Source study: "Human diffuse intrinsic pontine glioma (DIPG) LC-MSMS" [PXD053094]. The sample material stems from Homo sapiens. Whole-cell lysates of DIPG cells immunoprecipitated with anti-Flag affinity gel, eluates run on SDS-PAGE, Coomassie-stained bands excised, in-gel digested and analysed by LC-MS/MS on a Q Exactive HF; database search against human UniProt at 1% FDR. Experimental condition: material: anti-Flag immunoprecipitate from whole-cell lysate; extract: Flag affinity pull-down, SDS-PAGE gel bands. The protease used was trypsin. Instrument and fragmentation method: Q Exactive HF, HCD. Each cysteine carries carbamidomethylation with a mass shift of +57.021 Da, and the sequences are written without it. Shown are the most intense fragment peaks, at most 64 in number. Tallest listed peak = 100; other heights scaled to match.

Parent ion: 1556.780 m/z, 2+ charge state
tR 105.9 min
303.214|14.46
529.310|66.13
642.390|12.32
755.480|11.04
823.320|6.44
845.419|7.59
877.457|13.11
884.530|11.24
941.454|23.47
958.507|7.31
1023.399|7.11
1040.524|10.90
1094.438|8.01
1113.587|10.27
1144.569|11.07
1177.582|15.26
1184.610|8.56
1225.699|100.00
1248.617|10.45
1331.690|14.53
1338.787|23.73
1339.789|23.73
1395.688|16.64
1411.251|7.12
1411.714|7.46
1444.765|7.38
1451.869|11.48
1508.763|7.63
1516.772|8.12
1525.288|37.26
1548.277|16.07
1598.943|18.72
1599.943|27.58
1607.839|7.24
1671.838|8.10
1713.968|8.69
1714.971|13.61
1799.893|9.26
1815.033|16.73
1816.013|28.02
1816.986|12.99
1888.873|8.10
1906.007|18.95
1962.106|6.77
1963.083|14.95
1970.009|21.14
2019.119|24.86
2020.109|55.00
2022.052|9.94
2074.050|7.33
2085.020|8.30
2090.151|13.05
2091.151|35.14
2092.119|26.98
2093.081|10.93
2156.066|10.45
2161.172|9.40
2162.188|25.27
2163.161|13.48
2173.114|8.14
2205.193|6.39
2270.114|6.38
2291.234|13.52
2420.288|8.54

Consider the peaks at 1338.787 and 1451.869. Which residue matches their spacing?
For a gap of 113.082, the match is leucine or isoleucine (L/I), with residue mass 113.084.

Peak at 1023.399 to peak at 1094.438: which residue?
A residue mass of 71.037, that of alanine (A), matches the observed gap of 71.039.

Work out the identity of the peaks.
303.214: y2 +KR, 529.310: y4 +PE, 642.390: y5 +I, 755.480: y6 +L, 884.530: y7 +E, 1225.699: y10 +PML, 1338.787: y11 +L, 1451.869: y12 +L, 1598.943: y13 +F, 1713.968: y14 +D, 1815.033: y15 +T, 1962.106: y16 +F, 2019.119: y17 +G, 2090.151: y18 +A, 2161.172: y19 +A, 823.320: b6, 1023.399: b8 +EA, 1094.438: b9 +A, 1548.277: prec-NH3²⁺, 1339.789: y11+i, 1599.943: y13+i, 1714.971: y14+i, 2020.109: y17+i

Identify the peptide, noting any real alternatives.
YEWSQEEAAGFTDFLLPMLELIPEKR (0.99)